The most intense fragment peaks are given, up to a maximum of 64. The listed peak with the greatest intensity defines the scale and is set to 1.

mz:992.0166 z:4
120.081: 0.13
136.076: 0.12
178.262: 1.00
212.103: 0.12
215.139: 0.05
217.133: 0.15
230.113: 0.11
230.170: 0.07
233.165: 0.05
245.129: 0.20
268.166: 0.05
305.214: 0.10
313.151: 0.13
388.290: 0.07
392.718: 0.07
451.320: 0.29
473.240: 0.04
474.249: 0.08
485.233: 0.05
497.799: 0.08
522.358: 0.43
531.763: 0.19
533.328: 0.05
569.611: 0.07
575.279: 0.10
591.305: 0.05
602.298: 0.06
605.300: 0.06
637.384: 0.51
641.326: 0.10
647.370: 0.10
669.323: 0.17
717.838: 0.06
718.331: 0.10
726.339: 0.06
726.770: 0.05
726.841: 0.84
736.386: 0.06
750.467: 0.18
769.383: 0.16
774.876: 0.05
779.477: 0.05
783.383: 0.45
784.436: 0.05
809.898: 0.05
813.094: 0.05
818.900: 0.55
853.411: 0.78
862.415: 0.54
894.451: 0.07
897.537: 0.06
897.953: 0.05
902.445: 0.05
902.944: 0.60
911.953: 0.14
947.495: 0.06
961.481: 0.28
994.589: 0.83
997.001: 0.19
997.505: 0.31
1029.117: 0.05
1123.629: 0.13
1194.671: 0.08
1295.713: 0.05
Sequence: (+304.21)-VENHYDFQDIASVVALTQTYATAEPFIDAK(+304.21)
P(correct): 99%
Could also be: nothing close
Mods: a TMTpro tag on the N-terminus and a TMTpro tag on K30
Elemental formula: C168[13C]14H276N38[15N]4O56
Calculated monoisotopic mass: 3964.0391 Da
Precursor mass error: -0.5 ppm
Share of listed intensity explained: 79%
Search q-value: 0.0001
Taxon: Mus musculus
Observed mass: 3964.037 Da
Residues the ladder does not order: V1-E2, L16-A21
Labelled peaks: 726.841 -> b9²⁺, 994.589 -> y6, 853.411 -> b12-H2O²⁺, 902.944 -> b13-H2O²⁺, 818.900 -> b11²⁺, 862.415 -> b12²⁺, 637.384 -> y3, 783.383 -> b10²⁺, 522.358 -> y2, 997.505 -> b15²⁺ iso1, 451.320 -> y1, 961.481 -> b14²⁺, 245.129 -> PF internal, 531.763 -> b6²⁺, 997.001 -> b15²⁺, 750.467 -> y4, 669.323 -> b8²⁺, 217.133 -> PF-CO internal, 911.953 -> b13²⁺, 1123.629 -> y7, 120.081 -> imm F, 136.076 -> imm Y, 212.103 -> TQ-H2O internal, 230.113 -> TQ internal, 305.214 -> tag ion, 718.331 -> b9-NH3²⁺, 647.370 -> b3, 1194.671 -> y8, 497.799 -> y6²⁺, 474.249 -> b5²⁺, 392.718 -> b4²⁺, 897.537 -> y5, 947.495 -> b5, 717.838 -> b9-H2O²⁺, 605.300 -> b7²⁺, 533.328 -> b2, 1295.713 -> y9, 774.876 -> b10-NH3²⁺, 809.898 -> b11-H2O²⁺, 215.139 -> LT internal, 784.436 -> b4, 473.240 -> PFID internal

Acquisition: The analysed material came from Mus musculus. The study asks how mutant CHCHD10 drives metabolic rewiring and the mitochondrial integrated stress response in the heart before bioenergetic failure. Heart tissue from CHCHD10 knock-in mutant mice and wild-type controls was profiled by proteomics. Sample conditions: material: heart. Digestion: trypsin. Mass spectrometer: Orbitrap Fusion Lumos. Fragmentation method: HCD.